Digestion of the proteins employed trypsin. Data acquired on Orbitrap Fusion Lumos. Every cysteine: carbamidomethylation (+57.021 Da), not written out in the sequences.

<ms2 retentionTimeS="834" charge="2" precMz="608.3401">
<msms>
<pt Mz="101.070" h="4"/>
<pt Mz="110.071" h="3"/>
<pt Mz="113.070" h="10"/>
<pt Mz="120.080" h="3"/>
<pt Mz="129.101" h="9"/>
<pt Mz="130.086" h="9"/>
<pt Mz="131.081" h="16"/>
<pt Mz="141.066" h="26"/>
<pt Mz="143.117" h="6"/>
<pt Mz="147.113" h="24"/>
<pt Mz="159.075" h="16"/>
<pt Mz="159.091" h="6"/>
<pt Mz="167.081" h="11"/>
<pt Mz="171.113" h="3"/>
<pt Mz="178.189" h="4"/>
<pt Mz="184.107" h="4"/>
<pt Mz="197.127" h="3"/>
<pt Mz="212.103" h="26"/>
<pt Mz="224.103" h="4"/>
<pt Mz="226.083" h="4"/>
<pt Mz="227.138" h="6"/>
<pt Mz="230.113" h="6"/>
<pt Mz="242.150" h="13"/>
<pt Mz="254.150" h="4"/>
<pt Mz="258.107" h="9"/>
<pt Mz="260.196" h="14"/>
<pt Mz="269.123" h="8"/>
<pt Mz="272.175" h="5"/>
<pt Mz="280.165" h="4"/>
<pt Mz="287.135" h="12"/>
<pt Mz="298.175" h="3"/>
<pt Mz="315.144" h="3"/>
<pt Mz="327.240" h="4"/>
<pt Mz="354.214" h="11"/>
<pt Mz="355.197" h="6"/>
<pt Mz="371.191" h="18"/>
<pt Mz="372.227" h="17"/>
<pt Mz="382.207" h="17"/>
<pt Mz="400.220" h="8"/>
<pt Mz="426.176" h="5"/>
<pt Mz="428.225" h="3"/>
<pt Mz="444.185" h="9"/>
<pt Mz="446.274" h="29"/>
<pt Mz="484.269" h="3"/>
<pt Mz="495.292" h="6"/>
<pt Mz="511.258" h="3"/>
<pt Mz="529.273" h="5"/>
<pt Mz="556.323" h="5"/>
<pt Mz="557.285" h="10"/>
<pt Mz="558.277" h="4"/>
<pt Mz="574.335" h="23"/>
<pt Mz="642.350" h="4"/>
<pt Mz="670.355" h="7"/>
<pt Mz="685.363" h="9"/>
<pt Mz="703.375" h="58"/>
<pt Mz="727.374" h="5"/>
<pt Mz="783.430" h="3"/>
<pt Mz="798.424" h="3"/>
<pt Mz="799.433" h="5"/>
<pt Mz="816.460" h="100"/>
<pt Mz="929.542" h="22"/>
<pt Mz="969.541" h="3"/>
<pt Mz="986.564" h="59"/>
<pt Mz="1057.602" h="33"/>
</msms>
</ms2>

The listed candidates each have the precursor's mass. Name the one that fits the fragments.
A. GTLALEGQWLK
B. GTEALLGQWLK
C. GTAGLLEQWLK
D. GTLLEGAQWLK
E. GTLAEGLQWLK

Option C, GTAGLLEQWLK.

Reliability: almost certain, 99%
Matched peaks:
| m/z | ion |
|---|---|
| 101.07 | imm(Q) |
| 129.10 | y1-H2O |
| 130.09 | y1-NH3 |
| 131.08 | a2 |
| 141.07 | b2-H2O |
| 143.12 | internal GL-CO |
| 147.11 | y1 |
| 159.08 | b2 |
| 159.09 | imm(W) |
| 171.11 | internal GL |
| 212.10 | b3-H2O |
| 230.11 | b3 |
| 242.15 | internal AGL |
| 258.11 | internal EQ |
| 260.20 | y2 |
| 269.12 | b4-H2O |
| 287.14 | b4 |
| 315.14 | internal QW |
| 371.19 | internal LEQ |
| 382.21 | b5-H2O |
| 400.22 | b5 |
| 426.18 | internal EQW-H2O |
| 444.19 | internal EQW |
| 446.27 | y3 |
| 495.29 | b6-H2O |
| 556.32 | y4-H2O |
| 574.34 | y4 |
| 642.35 | b7 |
| 685.36 | y5-H2O |
| 703.38 | y5 |
| 799.43 | y6-NH3 |
| 816.46 | y6 |
| 929.54 | y7 |
| 969.54 | y8-NH3 |
| 986.56 | y8 |
| 1057.60 | y9 |